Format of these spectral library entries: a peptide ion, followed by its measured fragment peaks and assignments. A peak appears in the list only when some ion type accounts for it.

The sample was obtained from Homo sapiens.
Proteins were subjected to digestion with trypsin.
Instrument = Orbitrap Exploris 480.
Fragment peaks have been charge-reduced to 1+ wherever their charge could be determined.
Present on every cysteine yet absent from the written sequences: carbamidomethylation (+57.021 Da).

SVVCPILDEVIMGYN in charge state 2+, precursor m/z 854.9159
(133.0431 0.10) imm C(cam); (133.0608 0.48) y1; (136.0755 1.00) imm Y; (159.1130 0.10) a2; (183.1498 0.11) internal PI-CO; (187.1072 0.20) b2;
(189.0703 0.08) internal MG; (193.0972 0.14) internal GY-CO; (211.1432 0.07) internal PI; (221.0925 0.09) internal GY; (260.1051 0.07) internal VC; (286.1744 0.13) b3;
(296.1238 0.20) y2; (371.1750 0.12) internal CPI; (439.2567 0.08) internal PILD; (446.2084 0.07) b4; (457.2265 0.07) internal LDEV; (484.1887 0.19) y4;
(568.2938 0.08) internal PILDE; (597.2709 0.10) y5; (656.3542 0.09) b6; (667.3683 0.10) internal PILDEV; (769.4294 0.10) b7; (995.4995 0.17) b9-H2O;
(1013.5066 0.31) b9; (1094.5679 0.15) b10-H2O; (1112.5638 0.25) b10; (1207.6350 0.07) b11-H2O; (1225.6464 0.16) b11
Confidence in the match: near certain